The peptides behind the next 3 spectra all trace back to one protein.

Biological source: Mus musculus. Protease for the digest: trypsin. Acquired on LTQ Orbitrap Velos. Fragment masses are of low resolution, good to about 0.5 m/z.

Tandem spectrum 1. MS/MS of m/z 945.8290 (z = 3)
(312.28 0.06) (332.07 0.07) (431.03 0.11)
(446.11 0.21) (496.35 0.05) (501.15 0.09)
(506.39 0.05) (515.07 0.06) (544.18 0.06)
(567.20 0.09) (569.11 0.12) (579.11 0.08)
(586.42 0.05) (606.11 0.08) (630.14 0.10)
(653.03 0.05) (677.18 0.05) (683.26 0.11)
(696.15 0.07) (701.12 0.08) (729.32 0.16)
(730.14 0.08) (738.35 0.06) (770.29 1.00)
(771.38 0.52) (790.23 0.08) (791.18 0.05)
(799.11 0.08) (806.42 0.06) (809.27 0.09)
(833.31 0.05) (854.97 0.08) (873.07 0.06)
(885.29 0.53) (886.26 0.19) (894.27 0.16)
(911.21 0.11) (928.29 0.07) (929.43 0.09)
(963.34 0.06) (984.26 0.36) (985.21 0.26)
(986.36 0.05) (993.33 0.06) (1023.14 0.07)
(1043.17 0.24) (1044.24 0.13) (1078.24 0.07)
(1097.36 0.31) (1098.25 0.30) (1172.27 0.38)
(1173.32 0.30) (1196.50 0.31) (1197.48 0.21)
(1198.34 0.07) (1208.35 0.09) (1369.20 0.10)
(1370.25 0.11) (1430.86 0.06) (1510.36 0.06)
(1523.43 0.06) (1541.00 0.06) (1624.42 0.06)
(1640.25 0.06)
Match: DYVDHVSQVEPVDGVVLVDPELVKGK [99%]
Assigned peaks:
y7+ 770.29
y8+ 885.29
y7+ M+1 771.38
b10+ or y22++ 1172.27
y9+ 984.26
y11+ 1196.50
y10+ 1097.36
y9+ M+1 985.21
b9+ 1043.17
y11+ M+1 1197.48
y8+ M+1 886.26
b6+ 729.32
b9+ M+1 1044.24
y4+ 431.03
b5+ 630.14
a6+ 701.12
b6+ M+1 730.14
y3+ 332.07
y5+ 544.18
b14-NH3+ 1523.43

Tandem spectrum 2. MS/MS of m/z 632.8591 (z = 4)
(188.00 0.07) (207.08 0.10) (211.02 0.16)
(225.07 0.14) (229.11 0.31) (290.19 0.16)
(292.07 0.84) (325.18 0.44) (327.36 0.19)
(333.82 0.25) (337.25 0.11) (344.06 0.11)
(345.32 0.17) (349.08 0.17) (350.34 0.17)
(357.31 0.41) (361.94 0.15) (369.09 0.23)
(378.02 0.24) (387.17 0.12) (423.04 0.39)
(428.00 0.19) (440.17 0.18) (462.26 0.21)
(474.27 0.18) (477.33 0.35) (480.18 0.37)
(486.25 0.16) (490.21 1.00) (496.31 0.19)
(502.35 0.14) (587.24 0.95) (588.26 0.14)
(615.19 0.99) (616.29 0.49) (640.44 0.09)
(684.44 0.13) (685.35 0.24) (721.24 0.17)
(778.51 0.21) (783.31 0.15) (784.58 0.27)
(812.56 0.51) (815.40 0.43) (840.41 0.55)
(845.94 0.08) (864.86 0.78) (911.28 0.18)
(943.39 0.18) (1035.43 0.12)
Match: VQVYPPVGAMSVLTQLQESLLKK [99%]
Assigned peaks:
b4+ 490.21
b12++ 615.19
b5+ 587.24
b8+ 840.41
a4+ 462.26
b3+ 327.36
b9+ 911.28
b2-NH3+ 211.02
b7+ 783.31
b6+ 684.44

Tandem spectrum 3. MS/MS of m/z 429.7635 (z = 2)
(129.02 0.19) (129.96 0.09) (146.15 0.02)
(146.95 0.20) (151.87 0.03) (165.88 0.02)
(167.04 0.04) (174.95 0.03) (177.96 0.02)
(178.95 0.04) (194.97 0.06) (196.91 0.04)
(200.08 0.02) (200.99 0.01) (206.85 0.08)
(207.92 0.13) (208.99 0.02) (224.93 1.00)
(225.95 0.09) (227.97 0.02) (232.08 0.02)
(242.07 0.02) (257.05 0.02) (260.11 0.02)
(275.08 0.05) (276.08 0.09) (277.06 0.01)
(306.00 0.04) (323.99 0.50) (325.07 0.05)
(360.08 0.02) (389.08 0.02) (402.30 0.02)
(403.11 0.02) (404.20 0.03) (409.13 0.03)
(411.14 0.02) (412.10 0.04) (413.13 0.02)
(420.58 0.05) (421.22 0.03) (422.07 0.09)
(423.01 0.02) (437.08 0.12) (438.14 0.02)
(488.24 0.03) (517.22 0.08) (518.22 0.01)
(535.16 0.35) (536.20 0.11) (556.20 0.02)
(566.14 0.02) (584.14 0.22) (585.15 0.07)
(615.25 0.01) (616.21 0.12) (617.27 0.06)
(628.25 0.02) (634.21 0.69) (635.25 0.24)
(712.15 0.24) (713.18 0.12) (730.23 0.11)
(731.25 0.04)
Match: SHVIFKK [99%]
Assigned peaks:
b2+ 224.93
y5+ 634.21
b3+ 323.99
y4+ 535.16
b6+ 712.15
y5+ M+1 635.25
b5+ 584.14
y1+ 146.95
y1-H2O+ 129.02
b2-NH3+ 207.92
b4+ 437.08
y5-H2O+ 616.21
b6+ M+1 713.18
y4+ M+1 536.20
y3+ 422.07
b2-H2O+ 206.85
y4-H2O+ 517.22
b5+ M+1 585.15
precursor-H2O++ 420.58
y2+ 275.08
b3-H2O+ 306.00
a2+ 196.91
a4+ 409.13
a5+ 556.20
y2-H2O+ 257.05
b4+ M+1 438.14
y3+ M+1 423.01

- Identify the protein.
  S-arrestin (Sag, P20443).

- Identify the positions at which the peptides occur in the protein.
  SHVIFKK (10-16), DYVDHVSQVEPVDGVVLVDPELVKGK (31-56), VQVYPPVGAMSVLTQLQESLLKK (89-111).

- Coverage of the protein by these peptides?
  14% of the protein: 56 of 403 residues.